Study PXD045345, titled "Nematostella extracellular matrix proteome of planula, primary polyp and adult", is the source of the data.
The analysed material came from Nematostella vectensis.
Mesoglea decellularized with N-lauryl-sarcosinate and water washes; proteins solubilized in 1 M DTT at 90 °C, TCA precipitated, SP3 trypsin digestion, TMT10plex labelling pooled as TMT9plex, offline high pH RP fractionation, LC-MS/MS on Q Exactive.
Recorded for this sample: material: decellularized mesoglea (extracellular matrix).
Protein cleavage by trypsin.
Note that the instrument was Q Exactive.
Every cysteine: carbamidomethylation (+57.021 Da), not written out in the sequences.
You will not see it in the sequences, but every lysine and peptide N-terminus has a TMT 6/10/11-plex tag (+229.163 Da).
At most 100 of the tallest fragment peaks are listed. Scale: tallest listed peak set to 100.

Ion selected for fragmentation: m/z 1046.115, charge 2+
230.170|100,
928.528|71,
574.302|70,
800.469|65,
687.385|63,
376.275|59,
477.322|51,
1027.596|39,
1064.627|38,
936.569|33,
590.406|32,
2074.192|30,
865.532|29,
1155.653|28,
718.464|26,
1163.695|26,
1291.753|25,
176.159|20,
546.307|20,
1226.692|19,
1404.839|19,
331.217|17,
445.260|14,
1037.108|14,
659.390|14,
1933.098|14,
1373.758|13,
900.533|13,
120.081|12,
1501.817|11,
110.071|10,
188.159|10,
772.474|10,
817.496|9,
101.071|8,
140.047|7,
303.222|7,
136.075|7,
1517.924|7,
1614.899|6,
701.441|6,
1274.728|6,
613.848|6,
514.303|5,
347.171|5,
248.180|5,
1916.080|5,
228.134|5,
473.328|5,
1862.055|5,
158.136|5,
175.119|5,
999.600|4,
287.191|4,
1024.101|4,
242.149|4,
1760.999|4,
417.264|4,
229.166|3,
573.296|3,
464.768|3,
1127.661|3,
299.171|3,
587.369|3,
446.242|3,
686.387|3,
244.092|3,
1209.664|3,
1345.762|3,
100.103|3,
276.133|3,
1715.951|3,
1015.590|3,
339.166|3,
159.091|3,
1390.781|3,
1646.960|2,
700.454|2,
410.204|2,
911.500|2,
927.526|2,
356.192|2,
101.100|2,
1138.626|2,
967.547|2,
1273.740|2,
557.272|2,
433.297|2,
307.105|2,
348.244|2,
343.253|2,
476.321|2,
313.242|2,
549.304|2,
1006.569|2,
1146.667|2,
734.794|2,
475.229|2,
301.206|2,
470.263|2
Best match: TNELLQVQAFQLTK - very strong
Modified residues: only the fixed ones
Molecular formula: C89[13C]8H161N21[15N]2O27
Monoisotopic mass: 2090.2141 Da
Share of listed intensity explained: 83%
Protein: ODAD1 central coiled coil region domain-containing protein (NEMVEDRAFT_v1g166693, A7S5J1)
Order taken from the database: none
Identified fragments: 230.170 [intact tag] | 928.528 [b(6)] | 574.302 [b(3)] | 800.469 [b(5)] | 687.385 [b(4)] | 376.275 [y(1)] | 477.322 [y(2)] | 1027.596 [b(7)] | 1064.627 [y(7)] | 936.569 [y(6)] | 590.406 [y(3)] | 865.532 [y(5)] | 1155.653 [b(8)] | 718.464 [y(4)] | 1163.695 [y(8)] | 1291.753 [y(9)] | 546.307 [a(3)] | 1226.692 [b(9)] | 1404.839 [y(10)] | 331.217 [b(1)] | 445.260 [b(2)] | 1037.108 [parent-H2O(2+)] | 659.390 [a(4)] | 1373.758 [b(10)] | 900.533 [a(6)] | 120.081 [Imm-F] | 1501.817 [b(11)] | 772.474 [a(5)] | 101.071 [Imm-Q] | 303.222 [a(1)] | 1517.924 [y(11)] | 1614.899 [b(12)] | 701.441 [y(4)-NH3] | 1274.728 [y(9)-NH3] | 347.171 [internal-QAF] | 228.134 [internal-QV] | 999.600 [a(7)] | 242.149 [internal-LQ] | 1760.999 [y(13)] | 417.264 [a(2)] | 1127.661 [a(8)] | 299.171 [internal-VQA] | 446.242 [internal-VQAF] | 244.092 [internal-NE] | 1209.664 [b(9)-NH3] | 1345.762 [a(10)] | 276.133 [internal-FQ] | 1715.951 [b(13)] | 1646.960 [y(12)] | 700.454 [y(4)-H2O] | 911.500 [b(6)-NH3] | 356.192 [internal-QVQ] | 1138.626 [b(8)-NH3] | 1273.740 [y(9)-H2O] | 557.272 [b(3)-NH3] | 1146.667 [y(8)-NH3] | 475.229 [internal-QAFQ] | 470.263 [internal-NELL]